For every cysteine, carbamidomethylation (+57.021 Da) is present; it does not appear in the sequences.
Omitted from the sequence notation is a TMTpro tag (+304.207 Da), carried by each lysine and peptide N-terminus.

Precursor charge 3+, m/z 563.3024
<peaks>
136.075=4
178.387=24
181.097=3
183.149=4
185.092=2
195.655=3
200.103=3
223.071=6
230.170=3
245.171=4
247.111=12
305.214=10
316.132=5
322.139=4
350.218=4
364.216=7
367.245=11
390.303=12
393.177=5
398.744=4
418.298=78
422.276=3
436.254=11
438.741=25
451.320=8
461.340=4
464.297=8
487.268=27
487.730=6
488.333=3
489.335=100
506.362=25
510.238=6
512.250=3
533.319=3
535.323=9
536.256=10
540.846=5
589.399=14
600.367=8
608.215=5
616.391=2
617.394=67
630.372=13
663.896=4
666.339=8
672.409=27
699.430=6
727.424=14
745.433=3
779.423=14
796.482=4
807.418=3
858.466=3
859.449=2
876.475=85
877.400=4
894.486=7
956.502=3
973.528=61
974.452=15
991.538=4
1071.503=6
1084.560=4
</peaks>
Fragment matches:
mz,ion
247.111,y2 +PM
608.215,y5 +PPS(ph)
877.400,y7 +LR
974.452,y8 +P
487.730,y8^2
1071.503,y9 +P
536.256,y9^2
418.298,b1 +L
489.335,b2 +A
617.394,b3 +Q
540.846,b7^2
316.132,y3-98
510.238,y5-98
666.339,y6-98
779.423,y7-98
876.475,y8-98
438.741,y8-98^2
973.528,y9-98
487.268,y9-98^2
600.367,b3-17
672.409,b10-98^2
390.303,a1
461.340,a2
589.399,a3
200.103,int. AQ
367.245,int. PLR
436.254,int. QPPL
464.297,int. PPLR
305.214,whole tag
Putative peptide: LAQPPLRPPS(ph)PM, 0.99
Mods: phosphorylation on S10
Mass error: +0.0 ppm
Explained intensity: 76%
From protein: Cadherin-related family member 5 (Cdhr5, Q8VHF2)
Position in protein: 712-723
Protein's organism: Mus musculus
Measured neutral mass: 1686.885 Da

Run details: This one is from Mus musculus. The sample: strain: Collaborative Cross strains (mixed in multiplex); material: kidney; treatment: fasted 6 hours; extract: Fe-NTA phosphopeptide enrichment; multiplexed samples: male and female mice of 58 Collaborative Cross strains plus pooled reference. For digestion, trypsin was used. Tandem mass spectra were obtained by HCD.